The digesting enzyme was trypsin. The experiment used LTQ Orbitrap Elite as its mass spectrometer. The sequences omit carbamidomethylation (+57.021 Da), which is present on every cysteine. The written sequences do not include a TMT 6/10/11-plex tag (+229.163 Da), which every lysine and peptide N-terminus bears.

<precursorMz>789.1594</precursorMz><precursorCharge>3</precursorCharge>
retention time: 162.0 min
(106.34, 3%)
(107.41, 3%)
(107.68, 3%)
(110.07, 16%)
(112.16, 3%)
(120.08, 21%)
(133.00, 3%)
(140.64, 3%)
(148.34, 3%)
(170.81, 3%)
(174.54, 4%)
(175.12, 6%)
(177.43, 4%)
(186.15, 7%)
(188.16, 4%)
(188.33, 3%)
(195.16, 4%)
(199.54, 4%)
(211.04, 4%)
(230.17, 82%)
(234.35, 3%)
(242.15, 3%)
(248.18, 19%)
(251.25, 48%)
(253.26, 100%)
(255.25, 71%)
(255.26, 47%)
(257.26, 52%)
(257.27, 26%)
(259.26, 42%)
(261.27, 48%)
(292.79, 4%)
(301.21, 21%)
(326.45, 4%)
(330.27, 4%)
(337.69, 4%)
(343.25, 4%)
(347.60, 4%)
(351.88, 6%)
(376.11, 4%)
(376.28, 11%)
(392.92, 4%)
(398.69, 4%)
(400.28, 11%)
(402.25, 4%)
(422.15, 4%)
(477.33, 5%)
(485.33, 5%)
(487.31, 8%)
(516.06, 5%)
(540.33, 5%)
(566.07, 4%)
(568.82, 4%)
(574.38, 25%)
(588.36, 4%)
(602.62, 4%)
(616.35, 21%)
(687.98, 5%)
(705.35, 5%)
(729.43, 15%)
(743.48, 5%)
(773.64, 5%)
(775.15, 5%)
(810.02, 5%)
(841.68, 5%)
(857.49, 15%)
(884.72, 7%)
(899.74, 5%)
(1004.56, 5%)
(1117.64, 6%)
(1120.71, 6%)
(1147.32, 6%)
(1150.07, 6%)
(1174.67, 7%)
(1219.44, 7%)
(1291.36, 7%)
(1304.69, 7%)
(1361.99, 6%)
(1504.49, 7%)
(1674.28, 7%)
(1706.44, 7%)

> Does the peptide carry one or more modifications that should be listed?
No, none to report.

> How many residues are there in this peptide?
Its length is 15 residues.

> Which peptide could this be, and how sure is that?
AVSELQFLGFIKPTK
Reliability: high

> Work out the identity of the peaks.
y1	376.28
y2	477.33
y3	574.38
b1	301.21
b2	400.28
b3	487.31
b4	616.35
b5	729.43
b6	857.49
b7	1004.56
b8	1117.64
b9	1174.67
y10-H2O++	810.02
b10-NH3	1304.69
F immonium	120.08
cleaved tag	230.17

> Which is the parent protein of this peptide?
Origin recognition complex subunit 3 (MGAL_10B062602, A0A8B6EAG1), residues 678 to 692.